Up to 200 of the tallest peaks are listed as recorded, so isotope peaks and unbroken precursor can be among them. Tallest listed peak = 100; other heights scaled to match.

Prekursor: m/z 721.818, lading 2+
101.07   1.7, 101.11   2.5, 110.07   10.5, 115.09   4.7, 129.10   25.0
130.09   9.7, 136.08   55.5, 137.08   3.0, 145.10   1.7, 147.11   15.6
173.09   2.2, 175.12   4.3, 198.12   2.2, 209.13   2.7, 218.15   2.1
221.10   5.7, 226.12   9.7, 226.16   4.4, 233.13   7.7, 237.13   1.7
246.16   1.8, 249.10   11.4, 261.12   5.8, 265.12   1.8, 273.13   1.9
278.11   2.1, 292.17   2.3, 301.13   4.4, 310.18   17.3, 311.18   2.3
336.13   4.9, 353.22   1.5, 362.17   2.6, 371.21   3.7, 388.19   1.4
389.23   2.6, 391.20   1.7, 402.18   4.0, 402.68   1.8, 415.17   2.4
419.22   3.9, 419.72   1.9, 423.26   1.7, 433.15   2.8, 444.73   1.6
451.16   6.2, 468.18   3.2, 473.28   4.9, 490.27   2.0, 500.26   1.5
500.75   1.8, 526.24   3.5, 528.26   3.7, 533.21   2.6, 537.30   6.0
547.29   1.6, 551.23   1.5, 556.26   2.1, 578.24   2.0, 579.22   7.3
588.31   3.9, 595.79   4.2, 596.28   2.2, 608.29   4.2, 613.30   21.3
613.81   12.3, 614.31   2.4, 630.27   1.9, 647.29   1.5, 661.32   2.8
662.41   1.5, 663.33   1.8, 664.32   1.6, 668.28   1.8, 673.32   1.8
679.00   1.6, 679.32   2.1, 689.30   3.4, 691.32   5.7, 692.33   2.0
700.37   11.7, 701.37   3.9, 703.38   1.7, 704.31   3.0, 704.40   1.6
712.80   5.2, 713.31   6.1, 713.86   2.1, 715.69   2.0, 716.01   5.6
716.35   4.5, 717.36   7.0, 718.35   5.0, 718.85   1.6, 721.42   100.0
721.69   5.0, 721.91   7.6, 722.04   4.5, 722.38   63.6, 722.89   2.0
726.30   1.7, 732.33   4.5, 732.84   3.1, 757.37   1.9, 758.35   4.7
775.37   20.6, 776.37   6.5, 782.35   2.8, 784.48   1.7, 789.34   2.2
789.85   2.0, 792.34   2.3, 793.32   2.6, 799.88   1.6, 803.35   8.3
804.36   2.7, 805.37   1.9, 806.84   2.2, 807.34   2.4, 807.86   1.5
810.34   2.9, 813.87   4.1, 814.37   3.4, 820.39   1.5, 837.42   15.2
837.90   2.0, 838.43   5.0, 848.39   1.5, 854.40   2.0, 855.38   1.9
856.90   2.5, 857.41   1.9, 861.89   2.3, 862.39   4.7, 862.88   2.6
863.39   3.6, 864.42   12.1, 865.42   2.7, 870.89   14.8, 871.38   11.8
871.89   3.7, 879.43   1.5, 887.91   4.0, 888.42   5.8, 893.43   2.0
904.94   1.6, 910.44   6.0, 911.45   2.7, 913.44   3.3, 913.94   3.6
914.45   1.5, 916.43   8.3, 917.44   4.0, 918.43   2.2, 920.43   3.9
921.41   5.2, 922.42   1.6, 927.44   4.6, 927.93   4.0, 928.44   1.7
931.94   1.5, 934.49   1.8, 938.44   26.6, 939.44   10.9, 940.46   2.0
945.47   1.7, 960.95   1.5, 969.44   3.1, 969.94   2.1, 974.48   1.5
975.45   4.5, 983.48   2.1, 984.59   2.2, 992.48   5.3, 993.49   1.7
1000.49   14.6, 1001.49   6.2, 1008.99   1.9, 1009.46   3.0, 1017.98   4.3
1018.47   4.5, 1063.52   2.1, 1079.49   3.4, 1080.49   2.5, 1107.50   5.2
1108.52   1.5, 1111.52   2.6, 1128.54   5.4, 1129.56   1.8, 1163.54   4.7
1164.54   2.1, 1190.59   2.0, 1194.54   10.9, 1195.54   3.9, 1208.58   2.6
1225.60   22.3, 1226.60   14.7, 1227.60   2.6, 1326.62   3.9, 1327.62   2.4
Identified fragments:
864.42	y7+
249.10	b2+
1194.54	y10+
110.07	imm H
579.22	b5+
717.36	y6+
451.16	b4+
713.31	precursor-NH3++
221.10	a2+
992.48	y8+
1107.50	y9+
336.13	b3+
473.28	y4+
975.45	y8-NH3+
175.12	y1+
588.31	y5+
1195.54	y10+ 13C
433.15	b4-H2O+
865.42	y7+ 13C
246.16	y2+
101.07	imm Q
1108.52	y9+ 13C
Assignment: [-17.0265]-QHSDQFEDNLAR [0.99]
Modifications: cyclisation to pyroglutamate on the N-terminus; Molecular formula: C60H87N19O23; Theoretical neutral mass: 1441.6222 Da; Matched intensity: 12%; Cleavages seen: 9 of 11; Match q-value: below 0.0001; Organism: Akkermansia muciniphila; Order taken from the database: Q1-H2, N9-L10
Probable co-eluting peptide: KPYTGNGGYPQYHYNIYK (3+, m/z 721.68): y1+ 147.11, b2+ 226.16, y2+ 310.18, y3+ 423.26, b4+ 490.27, y4+ 537.30, y5+ 700.37, b8+ 775.37, y6+ 837.42, b9+ 938.44, y7+ 1000.49, y8+ 1128.54, b11+ 1163.54, y9+ 1225.60

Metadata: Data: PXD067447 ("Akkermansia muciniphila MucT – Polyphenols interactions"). Material from Akkermansia muciniphila ATCC BAA-835 was analysed. Proteins were digested with trypsin. Fragmentation: HCD; instrument: Orbitrap Exploris 480.